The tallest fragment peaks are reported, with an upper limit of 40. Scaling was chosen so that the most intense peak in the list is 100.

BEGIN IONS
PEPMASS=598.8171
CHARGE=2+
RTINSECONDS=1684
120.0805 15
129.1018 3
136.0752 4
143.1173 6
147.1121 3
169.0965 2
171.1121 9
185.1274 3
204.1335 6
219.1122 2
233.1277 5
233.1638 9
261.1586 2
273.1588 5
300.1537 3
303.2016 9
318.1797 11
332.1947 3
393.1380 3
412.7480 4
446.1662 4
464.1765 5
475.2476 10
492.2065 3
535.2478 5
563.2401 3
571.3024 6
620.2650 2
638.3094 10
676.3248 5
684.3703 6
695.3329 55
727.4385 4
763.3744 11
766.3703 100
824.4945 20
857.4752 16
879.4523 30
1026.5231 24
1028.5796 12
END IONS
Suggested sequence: VAFIAGYGDVGK - confident, 99%
Mods: none | Molecular formula: C56H85N13O16 | Precursor mass error: -3.4 ppm | Intensity explained: 72% | Bond coverage: 9 of 11 | Source protein: Adenosylhomocysteinase (PPAR00522_LOCUS1099, A0A7S0UR49) | Position in protein: 264-275 | Observed mass: 1195.620 Da | Order not shown by the fragments: V1-A2, G8-D9
Identified fragments:
- imm. F, 120.0805
- y1-H2O, 129.1018
- imm. Y, 136.0752
- a2, 143.1173
- y1, 147.1121
- b2, 171.1121
- int IA, 185.1274
- y2, 204.1335
- int AF, 219.1122
- int FI-CO, 233.1638
- int FI, 261.1586
- y3, 303.2016
- b3, 318.1797
- int AFI, 332.1947
- int GYGD, 393.1380
- y5, 475.2476
- y6, 638.3094
- y7, 695.3329
- y8, 766.3703
- y9, 879.4523
- y10, 1026.5231

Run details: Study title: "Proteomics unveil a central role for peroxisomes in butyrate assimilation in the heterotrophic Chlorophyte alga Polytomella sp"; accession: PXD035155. Organism: Polytomella sp. SAG 198.80. Experimental condition: strain: SAG 198.80; material: cells; medium: HBP medium with butyrate (1 gC/L); time: exponential growth phase. Enzymatic digestion was performed using trypsin. Recorded on Q Exactive HF.